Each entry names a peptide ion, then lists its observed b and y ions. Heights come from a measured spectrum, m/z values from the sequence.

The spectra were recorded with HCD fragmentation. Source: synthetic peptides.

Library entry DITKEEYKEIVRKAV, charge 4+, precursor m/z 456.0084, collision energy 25
118.086 3 y1
189.123 1 y2
229.118 6 b2
330.166 1 b3
343.240 2 y6++
369.229 16 y9+++
407.761 2 y7++
412.243 2 y10+++
455.258 5 y11+++
471.808 2 y8++
473.319 1 y4
497.956 6 y12+++
531.638 100 y13+++
544.970 1 b13+++
553.340 2 y9++
568.649 3 b14+++
568.777 1 b9++
569.333 3 y14+++
587.304 1 b5
617.861 1 y10++
625.319 2 b10++
682.383 7 y11++
685.472 1 y6
716.346 4 b6

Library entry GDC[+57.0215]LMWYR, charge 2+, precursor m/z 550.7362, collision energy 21
173.056 7 b2
175.119 12 y1
328.155 1 y4++
333.086 48 b3
338.182 28 y2
446.170 22 b4
464.712 54 y6++
522.226 4 y7++
524.262 75 y3
577.211 21 b5
655.302 100 y4
763.290 9 b6
768.386 49 y5
926.354 4 b7
928.417 16 y6

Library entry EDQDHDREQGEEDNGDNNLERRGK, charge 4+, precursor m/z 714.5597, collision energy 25
258.672 32 y4++
448.678 9 b7++
488.162 8 b4
493.778 100 y8++
577.229 22 b9++
605.740 8 b10++
625.221 13 b5
636.824 46 y11++
670.261 10 b11++
694.337 21 y12++
740.248 11 b6
744.339 31 y19+++
758.859 20 y13++
790.026 38 y20+++
792.296 26 b13++
828.368 32 y21+++
851.891 26 y15++
871.054 12 y22+++
935.341 38 b16++
1170.448 11 b20++

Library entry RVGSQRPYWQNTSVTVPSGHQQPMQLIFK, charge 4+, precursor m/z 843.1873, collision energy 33
147.113 42 y1
204.136 4 y3++
294.181 100 y2
342.699 6 b6++
407.265 17 y3
520.349 11 y4
587.632 9 b15+++
629.826 10 b10++
663.853 8 y11++
686.847 11 b11++
737.371 34 b12++
746.710 25 b20+++
755.895 33 y13++
780.887 19 b13++
789.396 60 b21+++
830.421 31 b14++
832.083 83 b22+++
876.501 56 y7
880.945 60 b15++
908.114 27 b24+++
930.479 98 b16++
950.800 55 b25+++
988.495 29 b26+++
1004.560 10 y8
1022.522 13 b18++
1051.032 51 b19++
1119.562 17 b20++
1120.578 10 y20++
1132.618 13 y9
1183.591 11 b21++
1247.620 11 b22++
1510.783 11 y13

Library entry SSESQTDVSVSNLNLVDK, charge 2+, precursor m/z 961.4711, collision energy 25
147.113 6 y1
175.071 6 b2
262.140 29 y2
304.114 10 b3
361.208 22 y3
391.146 8 b4
474.292 12 y4
519.205 13 b5
588.335 17 y5
620.252 12 b6
701.419 9 y6
735.279 17 b7
766.402 4 y14++
809.918 6 y15++
815.462 13 y7
834.348 23 b8
874.439 1 y16++
902.494 88 y8
921.380 11 b9
1001.563 37 y9
1020.448 9 b10
1088.595 100 y10
1107.480 2 b11
1187.663 33 y11
1302.690 36 y12
1334.607 4 b13
1403.738 42 y13
1448.650 1 b14
1531.796 7 y14
1561.734 3 b15
1618.828 4 y15
1660.802 3 b16

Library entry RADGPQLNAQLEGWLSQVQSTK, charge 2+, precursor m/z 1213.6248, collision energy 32
147.113 8 y1
248.160 15 y2
335.193 38 y3
343.172 100 b3
400.194 9 b4
463.251 49 y4
562.320 33 y5
582.810 5 b11++
625.305 12 b6
647.331 4 b12++
675.842 11 b13++
690.378 14 y6
738.389 18 b7
768.881 15 b14++
777.410 43 y7
825.423 10 b15++
852.432 16 b8
868.939 3 b16++
890.494 20 y8
923.469 18 b9
932.969 6 b17++
982.503 5 b18++
1051.528 25 b10
1076.573 5 y9
1133.595 27 y10
1135.574 4 y21++
1164.612 27 b11
1262.638 11 y11
1293.655 43 b12
1350.676 21 b13
1375.722 8 y12
1536.755 21 b14
1574.817 4 y14
1649.839 26 b15
1736.871 10 b16
1864.930 8 b17
1963.998 12 b18

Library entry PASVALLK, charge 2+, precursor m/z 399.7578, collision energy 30
147.113 71 y1
169.097 49 b2
256.129 17 b3
260.197 40 y2
355.198 9 b4
373.281 17 y3
426.235 35 b5
444.318 24 y4
539.319 17 b6
630.419 88 y6
701.456 100 y7

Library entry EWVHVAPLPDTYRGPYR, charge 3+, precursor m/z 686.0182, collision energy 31
175.119 6 y1
316.129 12 b2
415.198 2 b3
456.738 23 y7++
492.257 3 y4
552.257 14 b4
562.778 5 y9++
619.320 1 y10++
623.317 4 b11++
651.325 9 b5
667.846 48 y11++
703.365 100 y12++
722.362 7 b6
752.899 65 y13++
821.428 42 y14++
870.963 10 y15++
912.469 1 y7
1124.548 2 y9
1144.579 1 b10

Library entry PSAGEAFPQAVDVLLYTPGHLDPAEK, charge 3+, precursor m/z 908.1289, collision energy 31
147.113 9 y1
185.092 12 b2
256.129 13 b3
276.155 8 y2
313.151 7 b4
347.193 4 y3
433.722 3 y8++
442.193 27 b5
444.245 100 y4
482.248 30 y9++
513.230 33 b6
532.772 10 y10++
559.272 14 y5
614.304 9 y11++
660.299 65 b7
670.846 6 y12++
672.356 9 y6
727.388 3 y13++
809.415 6 y7
866.437 10 y8
883.970 1 y16++
885.410 8 b9
919.488 3 y17++
956.447 12 b10
963.489 79 y9
983.518 3 y18++
1032.044 24 y19++
1055.516 8 b11
1064.537 33 y10
1082.557 3 b21++
1105.578 6 y20++
1140.071 5 b22++
1141.097 5 y21++
1170.543 31 b12
1227.600 39 y11
1269.611 20 b13
1340.684 23 y12
1382.695 11 b14
1453.769 13 y13
1495.779 4 b15
1552.837 3 y14
1667.864 5 y15
1766.932 2 y16
1837.969 1 y17

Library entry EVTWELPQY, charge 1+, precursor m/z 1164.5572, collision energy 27
229.118 1 b2
310.140 5 y2
330.166 5 b3
407.193 100 y3
516.245 7 b4
520.277 22 y4
645.288 23 b5
649.319 1 y5
758.372 13 b6
835.398 1 y6
855.425 1 b7
936.446 1 y7
983.483 1 b8